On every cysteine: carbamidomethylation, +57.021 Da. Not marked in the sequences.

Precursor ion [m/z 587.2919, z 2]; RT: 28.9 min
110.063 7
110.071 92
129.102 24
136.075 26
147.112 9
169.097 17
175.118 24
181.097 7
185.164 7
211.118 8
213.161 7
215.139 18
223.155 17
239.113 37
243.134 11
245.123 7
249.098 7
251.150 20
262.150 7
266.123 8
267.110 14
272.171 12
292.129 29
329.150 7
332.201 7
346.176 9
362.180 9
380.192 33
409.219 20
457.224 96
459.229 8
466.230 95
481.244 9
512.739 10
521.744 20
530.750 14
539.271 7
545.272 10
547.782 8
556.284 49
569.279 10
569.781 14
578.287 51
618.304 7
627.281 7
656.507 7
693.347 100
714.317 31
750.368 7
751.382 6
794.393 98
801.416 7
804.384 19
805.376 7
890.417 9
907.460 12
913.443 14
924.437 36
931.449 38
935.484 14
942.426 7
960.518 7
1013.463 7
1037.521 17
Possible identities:
1. LEHTHFFSR, confident, 99%
Calculated mass: 1172.5727 Da
Mass error: -2.9 ppm
Matched intensity: 65%
Backbone bonds with an ion: 8 of 8
Source protein: Ester hydrolase C11orf54 (C11orf54, Q9H0W9)
Location: 264-272
Protein's organism: Homo sapiens
Precursor neutral mass: 1172.569 Da
Explained peaks:
m/z 110.071: imm H
m/z 175.118: y1
m/z 211.118: int(HT-CO)
m/z 215.139: a2
m/z 239.113: int(HT)
m/z 243.134: b2
m/z 245.123: y2-NH3
m/z 249.098: int(EH-H2O)
m/z 262.150: y2
m/z 267.110: int(EH)
m/z 362.180: b3-H2O
m/z 380.192: b3
m/z 409.219: y3
m/z 457.224: y7-H2O^2
m/z 466.230: y7^2
m/z 481.244: b4
m/z 521.744: y8-H2O^2
m/z 530.750: y8^2
m/z 556.284: y4
m/z 578.287: parent-H2O^2
m/z 618.304: b5
m/z 693.347: y5
m/z 794.393: y6
m/z 913.443: y7-H2O
m/z 931.449: y7

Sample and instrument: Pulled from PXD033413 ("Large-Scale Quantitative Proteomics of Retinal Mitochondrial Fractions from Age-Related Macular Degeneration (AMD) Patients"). Sample: Homo sapiens. Sample conditions: material: retinal pigment epithelium, organelle-enriched fraction; clinical group: no AMD (Minnesota Grading System stage 1). The protein sample was treated with trypsin for digestion. Instrument = Orbitrap Fusion Lumos.